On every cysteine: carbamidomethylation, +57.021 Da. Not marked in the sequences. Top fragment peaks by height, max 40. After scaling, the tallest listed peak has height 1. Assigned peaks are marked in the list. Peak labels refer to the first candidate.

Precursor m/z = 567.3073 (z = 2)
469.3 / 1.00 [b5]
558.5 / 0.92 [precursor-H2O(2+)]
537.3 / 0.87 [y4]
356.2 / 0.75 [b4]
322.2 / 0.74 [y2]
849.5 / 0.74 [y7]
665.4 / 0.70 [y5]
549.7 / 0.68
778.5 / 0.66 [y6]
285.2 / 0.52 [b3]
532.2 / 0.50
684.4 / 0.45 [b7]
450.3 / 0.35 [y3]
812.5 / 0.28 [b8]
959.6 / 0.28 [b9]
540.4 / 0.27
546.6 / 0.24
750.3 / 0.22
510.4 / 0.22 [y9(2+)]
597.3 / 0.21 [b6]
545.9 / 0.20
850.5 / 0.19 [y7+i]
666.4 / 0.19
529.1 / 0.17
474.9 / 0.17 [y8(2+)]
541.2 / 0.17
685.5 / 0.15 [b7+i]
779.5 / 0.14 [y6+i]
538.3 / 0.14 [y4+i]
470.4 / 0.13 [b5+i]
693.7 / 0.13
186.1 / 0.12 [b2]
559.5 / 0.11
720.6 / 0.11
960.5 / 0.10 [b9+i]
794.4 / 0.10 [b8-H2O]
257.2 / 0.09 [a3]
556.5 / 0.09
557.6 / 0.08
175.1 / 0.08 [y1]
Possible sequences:
1) (carb)-AAVAIQSQFR, 0.90
Modified residues: carbamylation on the N-terminus
Explained intensity: 76%
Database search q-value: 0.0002
Measured neutral mass: 1132.600 Da
Residues the ladder does not order: none

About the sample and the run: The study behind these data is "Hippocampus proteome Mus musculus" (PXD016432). Species: Mus musculus. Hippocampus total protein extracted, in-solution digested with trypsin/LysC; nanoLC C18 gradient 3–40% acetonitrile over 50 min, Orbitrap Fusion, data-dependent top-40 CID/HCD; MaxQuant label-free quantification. The enzyme used for digestion was trypsin. The spectra come from Orbitrap Fusion ETD, and fragmentation was by CID. Fragment tolerance: 0.5 m/z.